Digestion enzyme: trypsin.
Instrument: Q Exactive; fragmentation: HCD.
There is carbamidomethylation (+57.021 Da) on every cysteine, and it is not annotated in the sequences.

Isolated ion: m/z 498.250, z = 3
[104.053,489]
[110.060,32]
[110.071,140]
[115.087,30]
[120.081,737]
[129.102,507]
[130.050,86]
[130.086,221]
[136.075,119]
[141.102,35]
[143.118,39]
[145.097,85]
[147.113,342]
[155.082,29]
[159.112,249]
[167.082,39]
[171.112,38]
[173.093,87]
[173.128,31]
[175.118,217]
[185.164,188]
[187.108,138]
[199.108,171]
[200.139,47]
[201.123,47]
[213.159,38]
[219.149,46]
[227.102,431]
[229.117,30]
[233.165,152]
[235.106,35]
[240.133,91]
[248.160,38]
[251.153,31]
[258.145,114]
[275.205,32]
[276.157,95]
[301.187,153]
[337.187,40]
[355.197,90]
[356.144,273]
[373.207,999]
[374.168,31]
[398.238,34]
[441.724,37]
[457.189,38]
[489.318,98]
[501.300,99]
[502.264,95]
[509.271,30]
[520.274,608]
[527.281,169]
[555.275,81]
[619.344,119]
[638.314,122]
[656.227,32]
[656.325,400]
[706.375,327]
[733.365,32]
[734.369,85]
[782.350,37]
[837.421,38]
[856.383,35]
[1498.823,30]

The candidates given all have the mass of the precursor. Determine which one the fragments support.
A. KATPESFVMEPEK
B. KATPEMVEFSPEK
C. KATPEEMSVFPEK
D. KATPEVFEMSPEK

It's C: KATPEEMSVFPEK. Looking at matched b and y ions, we get 8 for A, 8 for B, 13 for C and 8 for D.

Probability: 0.99
Ion assignments:
147.113	y1
276.157	y2
373.207	y3
187.108	y3++
520.274	y4
619.344	y5
706.375	y6
837.421	y7
200.139	b2
301.187	b3
398.238	b4
527.281	b5
656.325	b6
129.102	y1-H2O
130.086	y1-NH3
258.145	y2-H2O
355.197	y3-H2O
502.264	y4-H2O
509.271	b5-H2O
638.314	b6-H2O
856.383	b8-H2O
145.097	int. AT-CO
155.082	int. AT-H2O
171.112	int. TP-CO
173.093	int. AT
199.108	int. TP
227.102	int. PE
356.144	int. PEE
374.168	int. FPE
457.189	int. TPEE
104.053	imm M
120.081	imm F